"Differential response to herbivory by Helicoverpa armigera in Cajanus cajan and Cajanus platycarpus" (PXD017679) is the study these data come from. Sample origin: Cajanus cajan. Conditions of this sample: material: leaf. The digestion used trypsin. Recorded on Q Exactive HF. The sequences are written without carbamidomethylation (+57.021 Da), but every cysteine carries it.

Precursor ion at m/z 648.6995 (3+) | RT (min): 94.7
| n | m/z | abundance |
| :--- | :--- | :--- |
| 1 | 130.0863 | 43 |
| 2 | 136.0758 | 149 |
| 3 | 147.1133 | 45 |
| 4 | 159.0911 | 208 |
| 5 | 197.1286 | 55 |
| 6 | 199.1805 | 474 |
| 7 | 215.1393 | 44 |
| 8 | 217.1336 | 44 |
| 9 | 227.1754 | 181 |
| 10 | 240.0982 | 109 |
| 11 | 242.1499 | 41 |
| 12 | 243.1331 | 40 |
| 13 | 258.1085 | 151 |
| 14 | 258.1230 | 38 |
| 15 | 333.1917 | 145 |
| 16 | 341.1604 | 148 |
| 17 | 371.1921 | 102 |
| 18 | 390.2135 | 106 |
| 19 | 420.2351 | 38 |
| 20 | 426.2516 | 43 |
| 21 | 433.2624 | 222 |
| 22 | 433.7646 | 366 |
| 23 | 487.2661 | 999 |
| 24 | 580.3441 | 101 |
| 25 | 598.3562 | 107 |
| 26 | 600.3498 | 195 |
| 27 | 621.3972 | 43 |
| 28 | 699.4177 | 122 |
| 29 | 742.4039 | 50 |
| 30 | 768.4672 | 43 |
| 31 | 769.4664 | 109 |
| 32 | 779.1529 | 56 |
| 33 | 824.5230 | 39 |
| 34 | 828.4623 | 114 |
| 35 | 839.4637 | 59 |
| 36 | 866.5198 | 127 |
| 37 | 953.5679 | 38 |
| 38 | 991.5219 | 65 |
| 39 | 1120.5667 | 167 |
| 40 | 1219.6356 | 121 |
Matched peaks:
m/z 130.0863: y1-NH3
m/z 136.0758: Imm-Y
m/z 147.1133: y1
m/z 159.0911: Imm-W
m/z 199.1805: a2
m/z 215.1393: int. LE-CO
m/z 227.1754: b2
m/z 240.0982: int. EQ-H2O
m/z 242.1499: int. QL
m/z 243.1331: int. LE
m/z 258.1085: int. EQ
m/z 333.1917: y2
m/z 341.1604: int. PGW
m/z 371.1921: int. LEQ
m/z 390.2135: y3
m/z 487.2661: y4
m/z 600.3498: y5
m/z 699.4177: y6
m/z 824.5230: b7
m/z 828.4623: y7
m/z 953.5679: b8
m/z 991.5219: y8
m/z 1120.5667: y9
m/z 1219.6356: y10
Interpretation: LLEQLKVEYEVLPGWK (99%)
Modifications: none
Calculated monoisotopic mass: 1943.0768 Da
Share of listed intensity explained: 72%
Bond coverage: 11 of 15
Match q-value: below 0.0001
Protein: Adenylosuccinate synthetase, chloroplastic (PURA, A0A151TU70)
Protein's organism: Cajanus cajan
Measured neutral mass: 1943.077 Da
Residues whose order the peaks leave open: E3-K6